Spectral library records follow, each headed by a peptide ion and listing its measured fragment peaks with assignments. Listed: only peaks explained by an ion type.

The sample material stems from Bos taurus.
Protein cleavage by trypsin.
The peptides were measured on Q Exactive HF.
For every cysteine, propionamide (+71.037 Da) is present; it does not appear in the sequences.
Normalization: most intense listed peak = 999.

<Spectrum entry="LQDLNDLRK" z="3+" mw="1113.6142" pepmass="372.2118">
<mz>84.045 84.081 86.097 87.056 101.071 129.102 130.087 147.113 201.123 208.652 225.123 229.118 242.151 244.093 303.212 340.156 357.175 379.729 416.300 437.241 492.265 492.760 531.326 628.340 645.366 758.460</mz>
<intensity>59 122 999 48 42 92 58 62 162 27 40 44 32 30 23 24 29 55 98 89 52 208 68 55 89 23</intensity>
<annotation>"immonium Q-NH3" "immonium K-NH3" "immonium L/I" "immonium N" "immonium Q" "y1-H2O" "y1-NH3" "y1" "DL-CO internal" "y3 2+" "b2-NH3" "DL internal" "b2" "QD internal" "y2" "b3-NH3" "b3" "y6 2+" "y3" "y7 2+" "y8-H2O 2+" "y8-NH3 2+" "y4" "y5-NH3" "y5" "y6"</annotation>
</Spectrum>
Match probability: 0.99

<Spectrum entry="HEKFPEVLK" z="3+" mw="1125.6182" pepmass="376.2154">
<mz>84.045 84.081 86.097 102.055 110.072 120.081 129.102 130.086 147.113 199.108 227.103 249.099 260.197 262.635 263.131 267.109 271.639 293.184 320.167 326.172 359.264 384.684 395.202 434.220 473.237 488.309 524.260 542.278 585.362</mz>
<intensity>105 593 721 171 454 999 458 286 333 47 166 51 106 87 61 186 133 276 46 138 81 57 95 126 46 85 99 59 166</intensity>
<annotation>"immonium E-H2O" "immonium K-NH3" "immonium L/I" "immonium E" "immonium H" "immonium F" "y1-H2O" "y1-NH3" "y1" "PE-CO internal" "PE internal" "b2-H2O" "y2" "b4-H2O 2+" "b4-NH3 2+" "b2" "b4 2+" "y5 2+" "b5 2+" "PEV internal" "y3" "b6 2+" "b3" "b7 2+" "FPEV internal" "y4" "b4-H2O" "b4" "y5"</annotation>
</Spectrum>
Match probability: 0.90

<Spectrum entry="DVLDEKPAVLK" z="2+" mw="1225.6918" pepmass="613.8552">
<mz>86.097 102.055 129.102 130.086 147.113 187.107 215.102 260.197 268.165 392.748 443.218 506.805 527.353 784.489 899.516 1012.592</mz>
<intensity>999 100 731 164 330 505 434 134 68 58 52 307 179 72 228 107</intensity>
<annotation>"immonium L/I" "immonium E" "y1-H2O" "y1-NH3" "y1" "a2" "b2" "y2" "PAV internal" "y7 2+" "b4" "y9 2+" "y5" "y7" "y8" "y9"</annotation>
</Spectrum>
Match probability: 0.99

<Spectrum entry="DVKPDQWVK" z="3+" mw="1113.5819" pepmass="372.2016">
<mz>84.045 84.081 88.040 101.071 129.102 130.086 147.113 159.092 187.108 215.102 246.181 341.144 378.188 386.700 432.259 442.236 450.750 469.239 543.289 675.348 772.395</mz>
<intensity>235 632 180 75 999 233 448 159 735 68 130 81 54 83 112 201 153 45 112 59 156</intensity>
<annotation>"immonium Q-NH3" "immonium K-NH3" "a1" "immonium Q" "y1-H2O" "y1-NH3" "y1" "immonium W" "a2" "b2" "y2" "PDQ internal" "y6-NH3 2+" "y6 2+" "y3" "y7-NH3 2+" "y7 2+" "KPDQ internal" "y4-NH3" "y5" "y6"</annotation>
</Spectrum>
Match probability: 0.99

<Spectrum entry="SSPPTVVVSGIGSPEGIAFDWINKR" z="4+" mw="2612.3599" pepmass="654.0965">
<mz>199.108 200.139 227.103 228.134 242.149 278.149 284.125 296.160 315.166 395.228 397.206 417.256 482.590 494.297 525.276 530.339 551.285 569.292 593.367 610.333 632.337 650.348 668.359 674.849 716.419 723.379 766.894 767.402 786.401 795.405 831.443 851.948 880.463 893.461 911.483 914.967 923.976 973.501 978.515 1049.551 1162.622 1219.654 1348.695 1445.742</mz>
<intensity>131 87 178 67 71 80 165 118 68 188 79 134 226 387 84 72 130 273 235 235 92 154 330 75 366 999 237 243 217 825 196 116 181 94 104 85 291 95 331 754 85 242 89 207</intensity>
<annotation>"PT internal" "IN-CO internal" "PE internal" "IN internal" "GIA internal" "PPT-H2O internal" "PEG internal" "PPT internal" "SGIG internal" "PPTV internal" "PEGI internal" "y3" "y12 3+" "PPTVV internal" "y8 2+" "y4" "b6-H2O" "b6" "PPTVVV internal" "y10 2+" "y24 4+" "b7-H2O" "b7" "y11 2+" "y5" "y12 2+" "y13 2+" "y13 2+ isotope" "y14-H2O 2+" "y14 2+" "y6" "y15 2+" "y16 2+" "b10-H2O" "b10" "y17-H2O 2+" "y17 2+" "y18 2+" "y7" "y8" "y9" "y10" "y11" "y12"</annotation>
</Spectrum>
Match probability: 0.99

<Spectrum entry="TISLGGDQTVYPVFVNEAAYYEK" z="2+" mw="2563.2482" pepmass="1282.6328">
<mz>187.144 201.123 215.139 244.090 284.160 344.199 439.219 602.285 644.331 673.317 754.382 772.369 954.487 987.441 1086.521 1233.570 1429.698 1592.770 1691.835 1792.850 2150.018</mz>
<intensity>139 76 76 50 86 57 144 84 56 130 76 59 112 228 89 215 999 683 125 108 77</intensity>
<annotation>"a2" "IS internal" "b2" "DQ internal" "b3-H2O" "PVF internal" "y3" "y4" "b7" "y5" "b8-H2O" "b8" "b10-H2O" "y8" "y9" "y10" "y12" "y13" "b16" "y15" "y19"</annotation>
</Spectrum>
Match probability: 0.99